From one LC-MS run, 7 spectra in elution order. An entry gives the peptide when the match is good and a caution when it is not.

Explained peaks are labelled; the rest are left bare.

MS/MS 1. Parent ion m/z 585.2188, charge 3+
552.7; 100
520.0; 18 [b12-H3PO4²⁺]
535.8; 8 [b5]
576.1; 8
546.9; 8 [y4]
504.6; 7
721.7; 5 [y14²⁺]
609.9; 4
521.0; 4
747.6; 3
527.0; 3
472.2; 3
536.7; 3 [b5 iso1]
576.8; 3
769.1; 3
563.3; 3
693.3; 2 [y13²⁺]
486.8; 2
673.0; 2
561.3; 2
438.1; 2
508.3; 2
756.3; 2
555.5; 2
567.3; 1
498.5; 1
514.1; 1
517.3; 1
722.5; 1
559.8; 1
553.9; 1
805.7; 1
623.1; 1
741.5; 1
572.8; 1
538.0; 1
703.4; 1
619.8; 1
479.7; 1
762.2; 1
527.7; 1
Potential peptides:
  SGS[+79.9663]GS[+79.9663]GGASAKEAQEDR (55%)
  S[+79.9663]GSGS[+79.9663]GGASAKEAQEDR (25%)
  SGS[+79.9663]GSGGAS[+79.9663]AKEAQEDR (10%)
These differ only in where the modification sits.

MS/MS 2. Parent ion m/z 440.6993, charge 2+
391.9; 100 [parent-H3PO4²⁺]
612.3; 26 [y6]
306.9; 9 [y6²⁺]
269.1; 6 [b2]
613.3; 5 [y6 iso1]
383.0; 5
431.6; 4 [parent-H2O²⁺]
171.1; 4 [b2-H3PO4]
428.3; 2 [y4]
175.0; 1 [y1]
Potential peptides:
  ST[+79.9663]PSGPVR (55%)
  S[+79.9663]TPSGPVR (35%)
These differ only in where the modification sits.

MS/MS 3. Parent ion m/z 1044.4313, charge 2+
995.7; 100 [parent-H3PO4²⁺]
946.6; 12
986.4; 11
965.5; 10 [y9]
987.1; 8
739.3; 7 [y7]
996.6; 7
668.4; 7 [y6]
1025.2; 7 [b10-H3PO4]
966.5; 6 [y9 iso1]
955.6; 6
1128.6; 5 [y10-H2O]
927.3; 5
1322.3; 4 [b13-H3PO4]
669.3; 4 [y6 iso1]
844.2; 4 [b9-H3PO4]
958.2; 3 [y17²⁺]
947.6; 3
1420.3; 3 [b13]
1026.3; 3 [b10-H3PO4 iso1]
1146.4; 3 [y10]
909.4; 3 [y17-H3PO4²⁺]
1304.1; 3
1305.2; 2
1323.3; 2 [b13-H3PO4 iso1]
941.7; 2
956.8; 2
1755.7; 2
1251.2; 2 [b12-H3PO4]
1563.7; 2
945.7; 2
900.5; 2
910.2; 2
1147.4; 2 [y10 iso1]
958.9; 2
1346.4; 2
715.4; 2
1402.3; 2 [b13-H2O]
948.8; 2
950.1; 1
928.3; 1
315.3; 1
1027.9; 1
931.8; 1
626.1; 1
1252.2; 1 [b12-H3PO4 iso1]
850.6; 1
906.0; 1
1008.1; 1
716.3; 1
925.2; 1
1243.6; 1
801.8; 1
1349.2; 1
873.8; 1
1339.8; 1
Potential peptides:
  TASEGS[+79.9663]EAET[+79.9663]PEAPKQPAK (50%)
  TAS[+79.9663]EGSEAET[+79.9663]PEAPKQPAK (45%)
These differ only in where the modification sits.

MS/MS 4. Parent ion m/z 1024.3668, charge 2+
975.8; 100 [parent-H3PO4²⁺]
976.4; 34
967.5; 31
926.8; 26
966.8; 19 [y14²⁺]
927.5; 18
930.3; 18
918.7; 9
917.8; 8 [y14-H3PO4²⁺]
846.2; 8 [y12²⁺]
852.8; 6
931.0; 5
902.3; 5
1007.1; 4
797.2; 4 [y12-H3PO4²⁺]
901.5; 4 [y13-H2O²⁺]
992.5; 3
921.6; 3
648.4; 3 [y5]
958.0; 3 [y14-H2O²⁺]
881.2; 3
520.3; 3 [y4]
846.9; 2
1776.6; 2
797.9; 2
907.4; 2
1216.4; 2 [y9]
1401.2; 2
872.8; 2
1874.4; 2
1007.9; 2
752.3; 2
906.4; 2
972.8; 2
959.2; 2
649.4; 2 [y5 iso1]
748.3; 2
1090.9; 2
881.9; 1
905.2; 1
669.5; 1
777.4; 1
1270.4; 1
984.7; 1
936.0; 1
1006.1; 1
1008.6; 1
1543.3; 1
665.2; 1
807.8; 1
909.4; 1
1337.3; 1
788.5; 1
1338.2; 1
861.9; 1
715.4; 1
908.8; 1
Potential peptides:
  DLEFC[+57.0215]S[+79.9663]T[+79.9663]EEEKETDR (98%)
Formula: C76H120N20O40P2S
Mass error: +1.2 ppm
Backbone bonds with an ion: 5 of 14

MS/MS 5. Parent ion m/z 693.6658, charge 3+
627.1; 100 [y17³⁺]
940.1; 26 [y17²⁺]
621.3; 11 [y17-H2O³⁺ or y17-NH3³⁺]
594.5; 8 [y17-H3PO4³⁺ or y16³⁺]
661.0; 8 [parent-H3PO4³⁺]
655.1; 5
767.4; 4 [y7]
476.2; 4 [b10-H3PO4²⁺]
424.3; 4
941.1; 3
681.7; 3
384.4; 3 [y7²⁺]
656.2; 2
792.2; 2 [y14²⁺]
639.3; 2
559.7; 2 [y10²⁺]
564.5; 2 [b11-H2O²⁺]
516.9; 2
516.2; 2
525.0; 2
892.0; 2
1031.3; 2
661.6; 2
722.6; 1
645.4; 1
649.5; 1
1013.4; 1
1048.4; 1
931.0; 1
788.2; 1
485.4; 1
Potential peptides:
  LSPAKS[+79.9663]PSLSPS[+79.9663]PPSPIEK (50%)
  LSPAKSPS[+79.9663]LSPS[+79.9663]PPSPIEK (10%)
  LSPAKS[+79.9663]PSLS[+79.9663]PSPPSPIEK (5%)
  LS[+79.9663]PAKSPSLSPS[+79.9663]PPSPIEK (5%)
These differ only in where the modification sits.

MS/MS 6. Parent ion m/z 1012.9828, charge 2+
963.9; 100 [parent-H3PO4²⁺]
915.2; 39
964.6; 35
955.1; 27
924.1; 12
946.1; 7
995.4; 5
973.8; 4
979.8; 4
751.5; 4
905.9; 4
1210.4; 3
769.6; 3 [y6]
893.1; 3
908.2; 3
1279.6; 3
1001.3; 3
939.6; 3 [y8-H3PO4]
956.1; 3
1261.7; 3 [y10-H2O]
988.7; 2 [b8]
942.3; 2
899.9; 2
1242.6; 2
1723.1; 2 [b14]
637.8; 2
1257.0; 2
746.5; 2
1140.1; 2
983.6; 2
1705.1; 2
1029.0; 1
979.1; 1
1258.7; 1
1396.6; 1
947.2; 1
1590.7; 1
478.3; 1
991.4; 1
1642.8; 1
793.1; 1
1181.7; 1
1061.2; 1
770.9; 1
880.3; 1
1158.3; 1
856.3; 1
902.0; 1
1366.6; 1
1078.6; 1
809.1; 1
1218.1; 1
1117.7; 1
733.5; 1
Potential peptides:
  [-17.0265]-QRS[+79.9663]PTILETS[+79.9663]PQQIRK (90%)
Formula: C80H139N25O32P2
Mass error: +0.9 ppm
Backbone bonds with an ion: 3 of 15

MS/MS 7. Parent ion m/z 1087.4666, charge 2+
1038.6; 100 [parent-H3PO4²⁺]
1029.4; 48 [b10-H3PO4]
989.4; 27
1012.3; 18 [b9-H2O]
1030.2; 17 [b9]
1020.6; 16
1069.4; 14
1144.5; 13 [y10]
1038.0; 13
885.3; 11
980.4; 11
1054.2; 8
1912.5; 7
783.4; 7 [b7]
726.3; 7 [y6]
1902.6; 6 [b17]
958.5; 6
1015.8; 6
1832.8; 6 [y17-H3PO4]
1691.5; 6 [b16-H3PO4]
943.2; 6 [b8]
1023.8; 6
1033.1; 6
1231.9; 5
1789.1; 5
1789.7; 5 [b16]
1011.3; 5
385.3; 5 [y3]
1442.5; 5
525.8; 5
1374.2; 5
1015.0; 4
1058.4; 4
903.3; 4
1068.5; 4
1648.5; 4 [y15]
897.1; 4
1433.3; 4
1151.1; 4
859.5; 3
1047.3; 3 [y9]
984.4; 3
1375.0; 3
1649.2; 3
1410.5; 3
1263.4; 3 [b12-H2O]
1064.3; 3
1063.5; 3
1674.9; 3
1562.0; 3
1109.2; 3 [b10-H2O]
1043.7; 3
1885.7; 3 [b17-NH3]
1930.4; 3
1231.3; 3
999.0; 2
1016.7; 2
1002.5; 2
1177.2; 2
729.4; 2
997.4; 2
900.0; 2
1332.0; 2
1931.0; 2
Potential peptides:
  RSS[+79.9663]DSGLC[+57.0215]SPPGS[+79.9663]PLMLPR (40%)
  RS[+79.9663]SDSGLC[+57.0215]SPPGS[+79.9663]PLMLPR (30%)
  RSSDS[+79.9663]GLC[+57.0215]SPPGS[+79.9663]PLMLPR (20%)
These differ only in where the modification sits.

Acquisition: The material is from Mus musculus. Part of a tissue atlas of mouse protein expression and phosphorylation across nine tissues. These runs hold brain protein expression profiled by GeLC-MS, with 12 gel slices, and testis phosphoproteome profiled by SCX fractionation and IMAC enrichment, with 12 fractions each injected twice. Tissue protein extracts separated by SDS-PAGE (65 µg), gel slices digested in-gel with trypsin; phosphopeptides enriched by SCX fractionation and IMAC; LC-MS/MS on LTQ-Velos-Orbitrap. Experimental condition: run type: fraction series; material: testis; extract: phosphopeptides, SCX-IMAC enrichment; fraction: 5. Protease for the digest: trypsin. MS/MS fragmentation: CID. The fragment scans are low resolution (about ±0.5 m/z).